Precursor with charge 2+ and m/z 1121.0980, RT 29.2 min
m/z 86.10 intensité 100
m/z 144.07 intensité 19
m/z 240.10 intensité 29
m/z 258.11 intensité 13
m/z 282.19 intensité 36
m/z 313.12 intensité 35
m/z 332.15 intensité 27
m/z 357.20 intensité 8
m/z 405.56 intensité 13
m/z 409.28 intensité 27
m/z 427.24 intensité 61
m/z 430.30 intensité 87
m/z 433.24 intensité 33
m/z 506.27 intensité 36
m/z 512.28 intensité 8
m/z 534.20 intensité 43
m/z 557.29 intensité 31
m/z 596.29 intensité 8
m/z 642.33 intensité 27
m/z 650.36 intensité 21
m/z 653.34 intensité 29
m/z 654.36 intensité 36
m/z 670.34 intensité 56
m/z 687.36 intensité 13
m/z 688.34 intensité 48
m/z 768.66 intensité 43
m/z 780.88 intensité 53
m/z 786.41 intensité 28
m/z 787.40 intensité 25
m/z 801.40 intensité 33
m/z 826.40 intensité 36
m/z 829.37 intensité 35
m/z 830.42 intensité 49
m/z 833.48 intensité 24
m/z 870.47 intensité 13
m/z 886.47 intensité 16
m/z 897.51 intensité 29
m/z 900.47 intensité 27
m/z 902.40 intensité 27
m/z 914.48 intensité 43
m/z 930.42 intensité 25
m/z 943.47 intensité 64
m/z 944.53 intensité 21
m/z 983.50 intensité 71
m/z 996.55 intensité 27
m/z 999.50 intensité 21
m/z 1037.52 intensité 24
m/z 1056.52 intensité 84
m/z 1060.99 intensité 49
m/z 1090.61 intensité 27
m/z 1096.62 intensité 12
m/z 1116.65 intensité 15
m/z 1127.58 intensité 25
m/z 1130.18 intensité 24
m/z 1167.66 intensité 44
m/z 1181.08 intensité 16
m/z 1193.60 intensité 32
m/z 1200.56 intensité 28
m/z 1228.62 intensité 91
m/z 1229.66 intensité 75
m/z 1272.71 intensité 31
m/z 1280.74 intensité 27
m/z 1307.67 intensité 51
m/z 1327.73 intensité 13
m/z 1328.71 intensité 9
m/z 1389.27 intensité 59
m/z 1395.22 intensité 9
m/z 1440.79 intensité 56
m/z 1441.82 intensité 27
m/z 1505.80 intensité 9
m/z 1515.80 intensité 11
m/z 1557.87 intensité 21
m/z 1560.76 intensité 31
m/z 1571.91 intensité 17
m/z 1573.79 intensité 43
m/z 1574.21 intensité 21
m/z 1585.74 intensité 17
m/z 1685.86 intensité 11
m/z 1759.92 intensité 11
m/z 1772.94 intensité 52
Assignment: LLNESLMLVTALNPHIGYDK [99%]
Mods: none
Elemental formula: C101H165N25O30S
Theoretical neutral mass: 2240.1875 Da
Mass error: -2.7 ppm
Cleavages seen: 10 of 19
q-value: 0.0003
Source protein: fumarate hydratase (LOC724321, A0A7M7MPS0)
Position in protein: 448-467
Taxon: Apis mellifera
What each peak is:
86.10: imm L/I
557.29: b5
653.34: b6-NH3
786.41: y14^2
801.40: b7
886.47: y16^2
900.47: b17-NH3^2
914.48: b8
943.47: y8
996.55: b9-NH3
999.50: y18-NH3^2
1056.52: y9
1096.62: b10-H2O
1127.58: y10
1167.66: b11-H2O
1228.62: y11
1280.74: b12-H2O
1327.73: y12
1440.79: y13
1759.92: b16

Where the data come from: Biological source: Apis mellifera. Recorded for this sample: material: sperm; time: adult male, 2-3 weeks after emergence; method: MudPIT, strong cation exchange then C18, Agilent QTOF. Proteolysis was carried out with trypsin.